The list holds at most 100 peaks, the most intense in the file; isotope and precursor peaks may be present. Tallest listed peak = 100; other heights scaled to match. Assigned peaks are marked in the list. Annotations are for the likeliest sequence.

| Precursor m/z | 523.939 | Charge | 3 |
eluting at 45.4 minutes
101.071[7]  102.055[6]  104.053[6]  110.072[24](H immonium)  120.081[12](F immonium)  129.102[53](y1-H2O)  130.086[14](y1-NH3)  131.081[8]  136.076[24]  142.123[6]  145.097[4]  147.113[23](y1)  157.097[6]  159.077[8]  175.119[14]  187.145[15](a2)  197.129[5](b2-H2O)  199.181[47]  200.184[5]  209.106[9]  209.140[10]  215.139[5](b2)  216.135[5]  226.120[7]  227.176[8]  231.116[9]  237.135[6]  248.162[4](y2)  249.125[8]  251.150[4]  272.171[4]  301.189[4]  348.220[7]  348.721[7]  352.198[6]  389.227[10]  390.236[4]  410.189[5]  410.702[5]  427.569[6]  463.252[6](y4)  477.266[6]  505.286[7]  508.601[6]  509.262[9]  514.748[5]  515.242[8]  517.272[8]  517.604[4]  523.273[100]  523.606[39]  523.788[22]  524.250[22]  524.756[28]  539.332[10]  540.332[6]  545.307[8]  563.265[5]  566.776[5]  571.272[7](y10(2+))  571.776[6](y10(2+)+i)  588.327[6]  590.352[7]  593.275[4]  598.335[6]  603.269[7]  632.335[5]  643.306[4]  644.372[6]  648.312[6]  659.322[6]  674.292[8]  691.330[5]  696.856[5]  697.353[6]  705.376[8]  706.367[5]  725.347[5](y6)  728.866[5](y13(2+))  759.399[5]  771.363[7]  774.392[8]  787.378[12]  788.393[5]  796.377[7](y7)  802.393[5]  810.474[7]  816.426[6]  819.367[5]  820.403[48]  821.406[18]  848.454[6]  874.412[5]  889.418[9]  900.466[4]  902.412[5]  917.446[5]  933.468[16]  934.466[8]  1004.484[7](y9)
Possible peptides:
1. ITTIHAHAFDTNTK (near certain, 99%)
Modifications: none
Formula: C69H108N20O22
Monoisotopic mass: 1568.7947 Da

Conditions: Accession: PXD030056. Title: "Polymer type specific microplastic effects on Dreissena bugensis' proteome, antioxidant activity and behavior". Organism: Dreissena rostriformis bugensis. Sample conditions: material: digestive gland. Protease used: trypsin. The mass spectrometer was Q Exactive HF-X.